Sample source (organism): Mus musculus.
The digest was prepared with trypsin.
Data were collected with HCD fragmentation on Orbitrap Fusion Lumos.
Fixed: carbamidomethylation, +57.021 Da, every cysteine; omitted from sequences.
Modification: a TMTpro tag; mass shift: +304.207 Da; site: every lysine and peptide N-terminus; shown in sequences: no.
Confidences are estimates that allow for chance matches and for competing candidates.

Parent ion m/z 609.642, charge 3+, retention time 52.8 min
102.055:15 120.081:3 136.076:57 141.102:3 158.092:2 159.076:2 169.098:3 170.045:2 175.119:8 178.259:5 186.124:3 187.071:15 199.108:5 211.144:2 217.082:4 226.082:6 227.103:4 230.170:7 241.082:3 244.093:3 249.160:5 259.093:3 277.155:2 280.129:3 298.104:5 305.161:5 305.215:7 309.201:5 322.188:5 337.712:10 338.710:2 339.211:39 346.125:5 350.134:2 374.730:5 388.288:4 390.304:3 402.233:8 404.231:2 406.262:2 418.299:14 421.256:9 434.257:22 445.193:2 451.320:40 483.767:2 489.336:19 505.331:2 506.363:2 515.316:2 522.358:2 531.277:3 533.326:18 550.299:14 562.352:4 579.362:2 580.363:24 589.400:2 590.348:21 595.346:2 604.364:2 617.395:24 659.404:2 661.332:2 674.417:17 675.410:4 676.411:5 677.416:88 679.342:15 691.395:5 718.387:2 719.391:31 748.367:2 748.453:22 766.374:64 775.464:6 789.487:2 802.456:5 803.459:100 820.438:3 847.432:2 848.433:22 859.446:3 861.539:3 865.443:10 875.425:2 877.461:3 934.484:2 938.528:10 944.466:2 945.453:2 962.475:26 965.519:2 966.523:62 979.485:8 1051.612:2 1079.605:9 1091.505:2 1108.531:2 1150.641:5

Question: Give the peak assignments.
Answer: 175.119: y1, 322.188: y2, 421.256: y3, 550.299: y4, 679.342: y5, 766.374: y6, 865.443: y7, 979.485: y8, 1108.531: y9, 434.257: b1, 533.326: b2, 590.348: b3, 719.391: b4, 848.433: b5, 962.475: b6, 158.092: y1-NH3, 305.161: y2-NH3, 404.231: y3-NH3, 661.332: y5-H2O, 748.367: y6-H2O, 847.432: y7-H2O, 1091.505: y9-NH3, 515.316: b2-H2O, 944.466: b6-H2O, 945.453: b6-NH3, 406.262: a1, 505.331: a2, 562.352: a3, 691.395: a4, 820.438: a5, 934.484: a6, 346.125: internal-SEE, 445.193: internal-VSEE, 102.055: imm(E), 120.081: imm(F), 305.215: intact tag

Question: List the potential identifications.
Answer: EVGEENVSEEVFR (high)
Probably co-isolated: LAQGEYIAPEK, charge 3, m/z 609.69; its peaks: 451.320: y1, 489.336: b2, 580.363: y2, 617.395: b3, 674.417: b4, 677.416: y3, 748.453: y4, 803.459: b5, 861.539: y5, 966.523: b6, 1079.605: b7, 1150.641: b8